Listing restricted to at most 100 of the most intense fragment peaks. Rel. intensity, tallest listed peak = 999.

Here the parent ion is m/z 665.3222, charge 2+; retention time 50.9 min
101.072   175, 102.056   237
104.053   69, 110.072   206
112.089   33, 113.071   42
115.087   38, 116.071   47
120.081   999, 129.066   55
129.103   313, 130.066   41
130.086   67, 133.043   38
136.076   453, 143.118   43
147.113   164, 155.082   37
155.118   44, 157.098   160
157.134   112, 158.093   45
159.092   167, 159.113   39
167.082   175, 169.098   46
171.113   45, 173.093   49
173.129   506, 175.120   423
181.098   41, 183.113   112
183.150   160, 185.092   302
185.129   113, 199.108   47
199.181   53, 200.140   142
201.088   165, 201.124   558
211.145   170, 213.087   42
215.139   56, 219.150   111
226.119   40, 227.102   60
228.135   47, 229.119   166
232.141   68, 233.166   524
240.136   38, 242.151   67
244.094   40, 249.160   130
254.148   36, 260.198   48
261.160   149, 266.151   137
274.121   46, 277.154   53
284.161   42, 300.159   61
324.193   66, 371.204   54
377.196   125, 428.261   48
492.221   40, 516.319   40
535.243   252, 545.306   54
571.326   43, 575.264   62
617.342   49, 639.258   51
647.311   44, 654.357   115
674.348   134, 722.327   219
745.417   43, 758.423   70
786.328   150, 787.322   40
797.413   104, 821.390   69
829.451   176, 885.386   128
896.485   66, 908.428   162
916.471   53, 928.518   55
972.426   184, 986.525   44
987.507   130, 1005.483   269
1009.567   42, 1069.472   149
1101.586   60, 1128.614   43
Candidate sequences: {"FLPSVFM[Oxidation]DAMR": "near certain, 99%"}
Mods: oxidation on M7; Molecular formula: C60H92N14O16S2; Calculated monoisotopic mass: 1328.6257 Da; Error: +3.1 ppm; Matched intensity: 34%; Cleavages seen: 8 of 10; Protein match: DnaJ heat shock protein family (Hsp40) member C13 (Dnajc13, D4AFX7); Location: 1904-1914; Measured neutral mass: 1328.630 Da
Ions assigned: Imm-M 104.053, Imm-F 120.081, y1-17 158.093, y1 175.120, a2 233.166, b2 261.160, int(PSV-18) 266.151, int(PSV) 284.161, y3 377.196, y4 492.221, y9^2 535.243, y5-64 575.264, y5 639.258, y6-64 722.327, y6 786.328, y7 885.386, y8-64 908.428, y8 972.426, y9-64 1005.483, y9 1069.472

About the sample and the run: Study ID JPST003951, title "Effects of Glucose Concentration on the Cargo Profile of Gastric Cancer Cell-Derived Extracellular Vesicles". The sample was obtained from Mus musculus. Conditions of this sample: strain: GAN-KP gastric cancer cells; material: extracellular vesicles from conditioned medium. For digestion, trypsin was used. Mass spectrometer used: Q Exactive.